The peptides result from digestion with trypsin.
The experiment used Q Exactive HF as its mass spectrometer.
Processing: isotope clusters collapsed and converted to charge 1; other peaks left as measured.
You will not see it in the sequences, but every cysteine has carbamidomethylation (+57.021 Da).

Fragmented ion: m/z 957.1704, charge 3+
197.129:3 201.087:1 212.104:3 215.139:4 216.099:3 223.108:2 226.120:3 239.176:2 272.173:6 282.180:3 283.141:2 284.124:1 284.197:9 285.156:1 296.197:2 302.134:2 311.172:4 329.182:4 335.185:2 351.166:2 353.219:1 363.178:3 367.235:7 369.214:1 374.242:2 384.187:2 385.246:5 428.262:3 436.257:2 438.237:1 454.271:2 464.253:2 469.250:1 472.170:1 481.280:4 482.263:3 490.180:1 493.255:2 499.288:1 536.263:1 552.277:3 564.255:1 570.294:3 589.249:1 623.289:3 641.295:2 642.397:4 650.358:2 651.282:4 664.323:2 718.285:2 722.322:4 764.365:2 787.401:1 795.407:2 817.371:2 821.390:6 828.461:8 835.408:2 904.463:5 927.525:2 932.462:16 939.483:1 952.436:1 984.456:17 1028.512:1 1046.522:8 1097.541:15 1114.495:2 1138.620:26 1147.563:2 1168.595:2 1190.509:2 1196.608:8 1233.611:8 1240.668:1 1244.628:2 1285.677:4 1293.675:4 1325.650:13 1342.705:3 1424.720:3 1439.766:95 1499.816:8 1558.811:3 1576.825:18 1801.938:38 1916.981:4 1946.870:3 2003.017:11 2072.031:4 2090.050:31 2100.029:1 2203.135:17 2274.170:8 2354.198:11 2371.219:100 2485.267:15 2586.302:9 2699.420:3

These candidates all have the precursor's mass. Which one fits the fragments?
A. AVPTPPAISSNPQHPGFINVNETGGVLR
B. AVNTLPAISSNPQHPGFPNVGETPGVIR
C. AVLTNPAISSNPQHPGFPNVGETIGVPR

AVLTNPAISSNPQHPGFPNVGETIGVPR, option C. Per candidate, the matched b and y ions number 2 for A, 18 for B and 23 for C.

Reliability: almost certain, 99%
Peak assignments: y_23 2371.219, y_14 1439.766, y_17 1801.938, y_20 2090.050, y_11 1138.620, y_15 1576.825, y_21 2203.135, y_24 2485.267, y_23-NH3 2354.198, y_19 2003.017, b_3 284.197, y_25 2586.302, y_22 2274.170, y_8 828.461, b_4-H2O 367.235, y_2 272.173, b_4 385.246, y_12 1285.677, LT internal 215.139, y_20-H2O 2072.031, b_13 1293.675, y_6 642.397, LTN internal 329.182, PNV internal 311.172, b_5-H2O 481.280, VP internal 197.129, y_4 428.262, PQH internal 363.178, NP internal 212.104, PQ internal 226.120, y_15-H2O 1558.811, b_5-NH3 482.263, PAI internal 282.180, y_13 1342.705, TN internal 216.099, y_26 2699.420, PQHPGF internal 664.323, NPA internal 283.141, y_9 927.525, TNPA internal 384.187, b_7-NH3 650.358, PAIS internal 369.214, b_5 499.288